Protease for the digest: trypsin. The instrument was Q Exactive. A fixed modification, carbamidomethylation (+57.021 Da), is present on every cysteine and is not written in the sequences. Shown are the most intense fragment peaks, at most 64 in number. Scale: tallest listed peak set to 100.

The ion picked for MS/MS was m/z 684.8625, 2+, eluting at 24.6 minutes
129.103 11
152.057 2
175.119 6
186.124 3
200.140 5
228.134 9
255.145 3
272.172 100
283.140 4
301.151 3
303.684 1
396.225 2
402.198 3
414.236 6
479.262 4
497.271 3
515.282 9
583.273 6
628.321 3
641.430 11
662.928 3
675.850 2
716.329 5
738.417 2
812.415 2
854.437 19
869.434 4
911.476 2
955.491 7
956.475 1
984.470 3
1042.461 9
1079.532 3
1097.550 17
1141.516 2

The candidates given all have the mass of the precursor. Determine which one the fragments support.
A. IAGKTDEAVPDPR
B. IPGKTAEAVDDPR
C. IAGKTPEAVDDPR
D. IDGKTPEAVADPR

D, sequence IDGKTPEAVADPR.

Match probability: 99%
Annotation: {"y1": 175.12, "int GK": 186.12, "y2-NH3": 255.15, "y2": 272.17, "int DGK": 301.15, "b4-H2O": 396.23, "int DGKT": 402.20, "b4": 414.24, "b5-H2O": 497.27, "b5": 515.28, "int PEAVAD": 583.27, "y12²⁺": 628.32, "precursor-H2O²⁺": 675.85, "b8": 812.42, "y8": 854.44, "b9": 911.48, "y9": 955.49, "b11-H2O": 1079.53, "b11": 1097.55}